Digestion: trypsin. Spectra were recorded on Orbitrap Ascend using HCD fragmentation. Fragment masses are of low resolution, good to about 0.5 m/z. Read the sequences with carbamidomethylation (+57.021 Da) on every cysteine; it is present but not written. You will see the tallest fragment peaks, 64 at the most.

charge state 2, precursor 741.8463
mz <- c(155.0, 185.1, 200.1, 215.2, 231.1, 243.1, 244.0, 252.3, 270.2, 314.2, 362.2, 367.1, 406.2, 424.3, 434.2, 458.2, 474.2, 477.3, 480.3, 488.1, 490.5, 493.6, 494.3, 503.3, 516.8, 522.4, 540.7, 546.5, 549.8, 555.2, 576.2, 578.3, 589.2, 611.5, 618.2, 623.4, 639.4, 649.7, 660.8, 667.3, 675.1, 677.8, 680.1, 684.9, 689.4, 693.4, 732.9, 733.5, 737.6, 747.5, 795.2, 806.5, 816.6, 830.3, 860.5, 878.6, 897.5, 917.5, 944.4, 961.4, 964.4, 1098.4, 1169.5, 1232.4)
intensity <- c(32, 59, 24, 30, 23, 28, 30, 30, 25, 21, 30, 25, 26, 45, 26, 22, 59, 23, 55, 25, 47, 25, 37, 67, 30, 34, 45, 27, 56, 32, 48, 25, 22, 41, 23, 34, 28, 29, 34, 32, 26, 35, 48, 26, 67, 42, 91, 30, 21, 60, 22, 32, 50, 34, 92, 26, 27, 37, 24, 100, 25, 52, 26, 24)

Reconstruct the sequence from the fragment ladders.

The neutral mass of the precursor (m/z 741.8463, 2+) is 1481.678 Da.

From a start of water plus a proton (19.018), the y ions read from the C-terminal end:
y? 185.1: +166.1 = residues not identified by this step
y? 503.3: +318.2 = residues not identified by this step
y? 618.2: +114.9 = D
y? 747.5: +129.3 = E
y? 860.5: +113.0 = L/I
y? 961.4: +100.9 = T
y? 1098.4: +137.0 = H
y? 1169.5: +71.1 = A
What remains between the final y ion and the whole peptide (MH+)? 313.2 = residues not identified by this step

In the b series, reading runs from the N-terminus and begins at a proton (1.007):
b2 243.1: +242.1 = maybe E + L/I, or K/Q + N; order not shown
b3 314.2: +71.1 = A
b5 522.4: +208.2 = maybe A + H; order not shown
b6 623.4: +101.0 = T

Combined: <242.1>AAHTLED<318.2><166.1>. These steps give only the mass of each gap. Mass does not tell L from I, so L stands for either.

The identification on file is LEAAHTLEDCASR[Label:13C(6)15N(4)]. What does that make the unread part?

The gap of 242.1 is LE, calculated 242.127.
The gap of 318.2 is C[Carbamidomethyl]AS, calculated 318.100.
The gap of 166.1 is R[Label:13C(6)15N(4)], calculated 166.109.
Total: 1481.681 Da calculated, 1481.678 Da from the precursor.

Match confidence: very strong, 99%
Ions assigned:
185.1	y1
215.2	a2
243.1	b2
314.2	b3
367.1	b4-H2O
503.3	y4
522.4	b5
549.8	y9 2+
618.2	y5
623.4	b6
732.9	parent-H2O 2+
747.5	y6
860.5	y7
944.4	y8-NH3
961.4	y8
1098.4	y9
1169.5	y10